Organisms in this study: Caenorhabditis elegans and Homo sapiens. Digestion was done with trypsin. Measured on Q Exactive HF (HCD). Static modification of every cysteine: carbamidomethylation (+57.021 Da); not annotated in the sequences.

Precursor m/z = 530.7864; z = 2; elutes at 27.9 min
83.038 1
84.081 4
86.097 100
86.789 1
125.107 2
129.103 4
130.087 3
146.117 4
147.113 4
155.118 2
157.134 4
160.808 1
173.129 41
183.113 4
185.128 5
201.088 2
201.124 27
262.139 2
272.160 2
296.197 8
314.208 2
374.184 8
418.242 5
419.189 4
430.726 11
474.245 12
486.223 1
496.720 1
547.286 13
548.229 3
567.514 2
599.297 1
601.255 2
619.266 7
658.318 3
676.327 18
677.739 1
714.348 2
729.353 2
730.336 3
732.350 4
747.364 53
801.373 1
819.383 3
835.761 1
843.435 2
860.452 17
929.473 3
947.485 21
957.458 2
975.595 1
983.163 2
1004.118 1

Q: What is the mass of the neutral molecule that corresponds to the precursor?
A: 1059.558 Da, found by subtracting 1.00728 from the m/z and multiplying the difference by 2.

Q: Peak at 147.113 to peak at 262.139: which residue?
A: The interval measures 115.026 and matches aspartate (D), residue mass 115.027.

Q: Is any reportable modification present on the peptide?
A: No modification to report.

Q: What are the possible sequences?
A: LSIAEERDK
Confidence: firm

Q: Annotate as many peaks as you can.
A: y1 147.11, y2 262.14, y3 418.24, y4 547.29, y5 676.33, y6 747.36, y6²⁺ 374.18, y7 860.45, y7²⁺ 430.73, y8 947.49, y8²⁺ 474.25, b2 201.12, b3 314.21, y1-H2O 129.10, y1-NH3 130.09, y5-H2O 658.32, y6-H2O 729.35, y6-NH3 730.34, y8-H2O 929.47, b2-H2O 183.11, b3-H2O 296.20, a2 173.13, IA-CO internal 157.13, IA internal 185.13, AE internal 201.09, SIA internal 272.16, K-NH3 immonium 84.08, L/I immonium 86.10

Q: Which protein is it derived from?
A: Small ribosomal subunit protein eS4 (rps-4, Q9N3X2, Caenorhabditis elegans), residues 245 to 253.